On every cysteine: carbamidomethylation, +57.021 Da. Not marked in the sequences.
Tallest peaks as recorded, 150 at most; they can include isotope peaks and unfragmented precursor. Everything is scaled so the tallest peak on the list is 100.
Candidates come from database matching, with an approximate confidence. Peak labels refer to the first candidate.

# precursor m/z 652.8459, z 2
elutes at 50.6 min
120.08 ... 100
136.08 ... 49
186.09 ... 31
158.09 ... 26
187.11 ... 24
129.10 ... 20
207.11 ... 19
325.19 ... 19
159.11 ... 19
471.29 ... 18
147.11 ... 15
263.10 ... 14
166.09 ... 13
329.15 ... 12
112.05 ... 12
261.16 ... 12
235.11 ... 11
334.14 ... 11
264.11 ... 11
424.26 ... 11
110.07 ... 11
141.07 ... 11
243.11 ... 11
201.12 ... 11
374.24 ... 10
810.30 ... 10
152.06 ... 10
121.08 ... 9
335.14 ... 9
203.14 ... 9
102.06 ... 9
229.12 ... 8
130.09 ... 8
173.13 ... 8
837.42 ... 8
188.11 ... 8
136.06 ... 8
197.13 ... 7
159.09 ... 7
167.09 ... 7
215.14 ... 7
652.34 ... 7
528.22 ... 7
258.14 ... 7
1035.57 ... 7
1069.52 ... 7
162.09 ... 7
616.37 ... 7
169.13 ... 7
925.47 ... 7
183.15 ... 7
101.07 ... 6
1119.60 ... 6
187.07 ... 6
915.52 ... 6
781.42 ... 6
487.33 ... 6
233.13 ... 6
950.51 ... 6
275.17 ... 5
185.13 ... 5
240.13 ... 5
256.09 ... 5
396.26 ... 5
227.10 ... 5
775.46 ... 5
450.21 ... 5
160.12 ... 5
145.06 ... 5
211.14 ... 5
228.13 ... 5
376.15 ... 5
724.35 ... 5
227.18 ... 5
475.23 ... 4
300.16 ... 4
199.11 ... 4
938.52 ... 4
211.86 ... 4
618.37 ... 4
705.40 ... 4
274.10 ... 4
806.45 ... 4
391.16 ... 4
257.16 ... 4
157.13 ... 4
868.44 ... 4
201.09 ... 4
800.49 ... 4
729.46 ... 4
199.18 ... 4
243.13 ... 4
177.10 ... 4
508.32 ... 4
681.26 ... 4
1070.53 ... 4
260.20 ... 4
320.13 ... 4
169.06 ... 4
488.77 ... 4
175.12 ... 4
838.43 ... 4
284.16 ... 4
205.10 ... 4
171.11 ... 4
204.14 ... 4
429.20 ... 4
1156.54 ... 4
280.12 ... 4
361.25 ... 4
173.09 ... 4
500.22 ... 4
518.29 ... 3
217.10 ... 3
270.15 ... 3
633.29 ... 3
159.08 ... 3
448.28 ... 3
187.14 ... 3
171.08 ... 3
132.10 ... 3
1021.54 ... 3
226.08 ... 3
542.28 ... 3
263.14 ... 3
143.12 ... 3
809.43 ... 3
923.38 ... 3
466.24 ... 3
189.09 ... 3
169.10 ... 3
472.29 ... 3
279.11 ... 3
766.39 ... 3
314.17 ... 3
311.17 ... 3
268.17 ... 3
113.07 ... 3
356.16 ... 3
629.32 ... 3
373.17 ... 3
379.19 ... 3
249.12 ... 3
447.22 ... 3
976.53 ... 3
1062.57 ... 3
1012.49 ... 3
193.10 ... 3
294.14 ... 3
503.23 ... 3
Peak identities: y1 +K 147.11, y2 +N 261.16, y3 +L 374.24, y4 +I 487.33, y5 +E 616.37, y6 +I 729.46, y7 +A 800.49, y8 +D 915.52, y10 +GF 1119.60, b2 +NA 186.09, b3 +G 243.11, y1-H2O 129.10, y1-NH3 130.09, b2-NH3 169.06, b3-NH3 226.08, a2 158.09, internal DAI 300.16, internal GFD 320.13, internal FDA 334.14, internal AGFD 391.16, internal FDAI 447.22, imm E 102.06, imm F 120.08, imm F isotope 121.08
Candidate: NAGFDAIEILNK
Chance of being right: 99%
Competing matches: none close
Modified residues: none
Formula: C58H93N15O19
Source protein: T-complex protein 1 subunit eta (CCT7, P42943)
Protein's organism: Saccharomyces cerevisiae
Cleavage: one end was not made by the enzyme
Residues the ladder does not order: N1-A2

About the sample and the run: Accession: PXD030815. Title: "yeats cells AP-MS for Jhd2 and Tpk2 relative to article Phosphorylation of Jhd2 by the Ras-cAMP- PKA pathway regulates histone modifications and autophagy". Origin (species): Saccharomyces cerevisiae. Recorded for this sample: material: affinity-purified protein complexes from cell lysate; medium: YPD rich medium; time: grown to OD600 1.0; extract: anti-FLAG or IgG bead affinity purification, on-bead trypsin digest. The digestion used trypsin. Acquired on Q Exactive HF with HCD.